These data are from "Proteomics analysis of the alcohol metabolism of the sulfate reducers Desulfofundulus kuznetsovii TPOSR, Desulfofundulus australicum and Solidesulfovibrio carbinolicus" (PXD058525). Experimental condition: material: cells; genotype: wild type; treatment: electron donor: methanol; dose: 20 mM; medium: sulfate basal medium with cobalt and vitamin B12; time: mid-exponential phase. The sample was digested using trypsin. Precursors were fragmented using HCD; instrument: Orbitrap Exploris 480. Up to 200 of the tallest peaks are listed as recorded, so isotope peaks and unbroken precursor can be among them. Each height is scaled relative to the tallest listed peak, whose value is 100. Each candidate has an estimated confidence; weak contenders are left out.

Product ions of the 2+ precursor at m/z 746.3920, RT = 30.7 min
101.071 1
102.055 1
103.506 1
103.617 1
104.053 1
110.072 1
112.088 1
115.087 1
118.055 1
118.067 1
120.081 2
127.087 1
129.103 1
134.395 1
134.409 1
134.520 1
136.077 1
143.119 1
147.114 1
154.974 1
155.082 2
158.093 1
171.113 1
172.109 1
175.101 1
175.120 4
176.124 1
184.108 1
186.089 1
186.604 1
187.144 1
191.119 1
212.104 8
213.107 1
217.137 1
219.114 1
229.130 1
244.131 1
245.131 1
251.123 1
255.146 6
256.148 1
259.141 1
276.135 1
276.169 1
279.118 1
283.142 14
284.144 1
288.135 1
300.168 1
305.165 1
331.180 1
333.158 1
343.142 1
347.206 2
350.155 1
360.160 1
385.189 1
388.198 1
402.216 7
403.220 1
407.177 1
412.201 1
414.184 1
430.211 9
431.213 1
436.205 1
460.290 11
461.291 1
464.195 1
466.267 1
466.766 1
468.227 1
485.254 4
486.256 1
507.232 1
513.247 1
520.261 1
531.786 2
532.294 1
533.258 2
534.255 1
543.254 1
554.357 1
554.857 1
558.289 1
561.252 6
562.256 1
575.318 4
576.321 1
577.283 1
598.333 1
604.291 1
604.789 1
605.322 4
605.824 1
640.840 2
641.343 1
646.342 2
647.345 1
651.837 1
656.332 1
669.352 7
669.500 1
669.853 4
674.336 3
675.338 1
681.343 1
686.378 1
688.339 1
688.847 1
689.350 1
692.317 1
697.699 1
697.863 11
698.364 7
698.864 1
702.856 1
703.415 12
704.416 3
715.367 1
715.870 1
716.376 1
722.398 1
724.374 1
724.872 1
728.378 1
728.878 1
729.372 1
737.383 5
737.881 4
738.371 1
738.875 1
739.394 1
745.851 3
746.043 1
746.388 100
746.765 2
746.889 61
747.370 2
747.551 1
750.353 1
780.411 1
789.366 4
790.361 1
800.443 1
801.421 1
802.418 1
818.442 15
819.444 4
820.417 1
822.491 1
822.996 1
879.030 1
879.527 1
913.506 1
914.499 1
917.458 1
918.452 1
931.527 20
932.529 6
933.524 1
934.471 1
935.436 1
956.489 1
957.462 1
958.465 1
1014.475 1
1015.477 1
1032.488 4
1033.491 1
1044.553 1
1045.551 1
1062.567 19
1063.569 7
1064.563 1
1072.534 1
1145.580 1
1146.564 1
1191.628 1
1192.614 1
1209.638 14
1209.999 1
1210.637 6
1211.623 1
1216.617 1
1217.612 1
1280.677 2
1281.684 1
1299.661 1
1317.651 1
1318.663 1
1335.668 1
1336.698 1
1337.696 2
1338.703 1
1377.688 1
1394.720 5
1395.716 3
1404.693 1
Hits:
1) PGGAFMLDKDLATR, confident
Elemental formula: C65H106N18O20S; Mass error: +9.6 ppm; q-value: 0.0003; Protein: Ferritin (C3Y92_07995, A0A4P6HJX0); Termini: one end was not made by the enzyme
Peak labels: [(104.05, "Imm-M"), (112.09, "Imm-R-NH3"), (120.08, "Imm-F"), (127.09, "a2"), (155.08, "b2"), (158.09, "y1-NH3"), (175.12, "y1"), (176.12, "y1 isotope"), (184.11, "a3"), (186.09, "int. GGA"), (191.12, "int. AF-CO"), (212.10, "b3"), (213.11, "b3 isotope"), (219.11, "int. AF"), (244.13, "int. DK"), (251.12, "int. FM-CO"), (255.15, "a4"), (256.15, "a4 isotope"), (259.14, "y2-NH3"), (276.14, "int. GAF"), (276.17, "y2"), (279.12, "int. FM"), (283.14, "b4"), (284.14, "b4 isotope"), (333.16, "int. GGAF"), (347.21, "y3"), (350.16, "int. AFM"), (360.16, "int. MLD"), (402.22, "a5"), (403.22, "a5 isotope"), (407.18, "int. GAFM"), (412.20, "b5-H2O"), (430.21, "b5"), (431.21, "b5 isotope"), (460.29, "y4"), (461.29, "y4 isotope"), (466.27, "y8 2+"), (466.77, "y8 2+ isotope"), (507.23, "int. FMLD"), (531.79, "y9 2+"), (533.26, "a6"), (558.29, "y5-NH3"), (561.25, "b6"), (562.26, "b6 isotope"), (575.32, "y5"), (576.32, "y5 isotope"), (605.32, "y10 2+"), (605.82, "y10 2+ isotope"), (640.84, "y11 2+"), (641.34, "y11 2+ isotope"), (646.34, "a7"), (647.35, "a7 isotope"), (656.33, "b7-H2O"), (669.35, "y12 2+"), (669.85, "y12 2+ isotope"), (674.34, "b7"), (675.34, "b7 isotope"), (697.86, "y13 2+"), (698.36, "y13 2+ isotope"), (698.86, "y13 2+ 2nd isotope"), (703.42, "y6"), (704.42, "y6 isotope"), (737.38, "precursor-H2O 2+"), (737.88, "precursor-H2O 2+ isotope"), (746.39, "precursor 2+"), (746.89, "precursor 2+ isotope"), (789.37, "b8"), (801.42, "y7-NH3"), (802.42, "y7-NH3 isotope"), (818.44, "y7"), (819.44, "y7 isotope"), (914.50, "y8-NH3"), (917.46, "b9"), (931.53, "y8"), (932.53, "y8 isotope"), (933.52, "y8 2nd isotope"), (1014.48, "b10-H2O"), (1015.48, "b10-H2O isotope"), (1032.49, "b10"), (1033.49, "b10 isotope"), (1044.55, "y9-H2O"), (1045.55, "y9-NH3"), (1062.57, "y9"), (1063.57, "y9 isotope"), (1064.56, "y9 2nd isotope"), (1145.58, "b11"), (1191.63, "y10-H2O"), (1192.61, "y10-NH3"), (1209.64, "y10"), (1210.64, "y10 isotope"), (1216.62, "b12"), (1217.61, "b12 isotope"), (1280.68, "y11"), (1281.68, "y11 isotope"), (1317.65, "b13"), (1318.66, "b13 isotope"), (1337.70, "y12"), (1338.70, "y12 isotope"), (1377.69, "y13-NH3"), (1394.72, "y13"), (1395.72, "y13 isotope")]